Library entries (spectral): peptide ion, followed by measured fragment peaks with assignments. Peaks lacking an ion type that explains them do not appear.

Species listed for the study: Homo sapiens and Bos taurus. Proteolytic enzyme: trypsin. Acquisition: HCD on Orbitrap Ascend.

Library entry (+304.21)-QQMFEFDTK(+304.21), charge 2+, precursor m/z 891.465
305.21	45	cleaved tag
433.27	40	b1
451.32	100	y1
552.37	99	y2
814.45	50	y4
839.43	39	b4
1230.57	68	b7
How sure: 99%

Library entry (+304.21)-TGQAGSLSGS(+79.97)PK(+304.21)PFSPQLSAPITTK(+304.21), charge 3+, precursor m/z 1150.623
226.12	12	internal PQ
305.21	23	cleaved tag
406.26	14	b1
451.32	28	y1
530.36	12	internal PK(+304.21)
552.36	18	y2
591.34	17	b3
653.41	37	y3
662.37	12	b4
806.42	13	b6
831.47	27	b12-H3PO4++
863.54	100	y5
880.46	29	b12++
919.51	17	b7
934.58	22	y6
988.54	12	b8-H2O
997.04	12	b15-H3PO4++
1006.55	15	b8
1021.61	34	y7
1037.02	19	b15-H2O++
1110.66	33	y15++
1111.16	62	y15++ isotope
1117.97	51	parent-H3PO4+++
1132.58	67	b10-H3PO4
1144.95	16	parent-NH3+++
1285.66	10	b20-NH3++
1359.80	38	y10
1690.96	26	y13
1691.95	32	y13 isotope
How sure: 98%

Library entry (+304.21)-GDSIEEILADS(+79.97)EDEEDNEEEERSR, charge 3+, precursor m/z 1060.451
175.12	6	y1
262.15	2	y2
305.21	4	cleaved tag
418.25	2	y3
477.26	5	b2
524.73	14	y8++
564.29	4	b3
582.24	3	y9++
677.37	4	b4
702.78	3	y11-NH3++
711.29	7	y11++
768.80	3	y12++
806.41	3	b5
833.32	3	y13++
867.83	6	y14-H3PO4++
935.45	11	b6
1027.78	30	parent-H3PO4+++
1028.11	100	parent-H3PO4+++ isotope
1048.54	4	b7
1054.76	3	parent-NH3+++
1161.62	5	b8
1303.05	2	y22-H3PO4++
1303.54	6	y22-H3PO4++ isotope
1347.68	3	b10
1421.56	2	y11
1422.56	2	y11 isotope
How sure: 90%

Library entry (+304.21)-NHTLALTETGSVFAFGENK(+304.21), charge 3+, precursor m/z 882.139
305.21	12	cleaved tag
320.18	13	b3-H2O++
329.18	17	b3++
385.73	17	b4++
421.24	47	b5++
451.32	33	y1
477.78	17	b6++
519.30	30	b7-H2O++
528.31	14	b7++
556.31	10	b2
565.35	36	y2
583.82	21	b8-H2O++
592.83	27	b8++
634.34	21	b9-H2O++
643.35	31	b9++
662.86	25	b10-H2O++
663.35	19	b10-NH3++
671.86	20	b10++
694.39	20	y3
706.37	89	b11-H2O++
706.86	65	b11-NH3++
715.38	35	b11++
751.42	100	y4
755.90	70	b12-H2O++
764.91	13	b12++
770.43	21	b4
841.47	21	b5
873.96	20	b14++
874.46	25	b14++ isotope
898.49	72	y5
954.55	23	b6
969.52	47	y6
1116.59	64	y7
How sure: 99%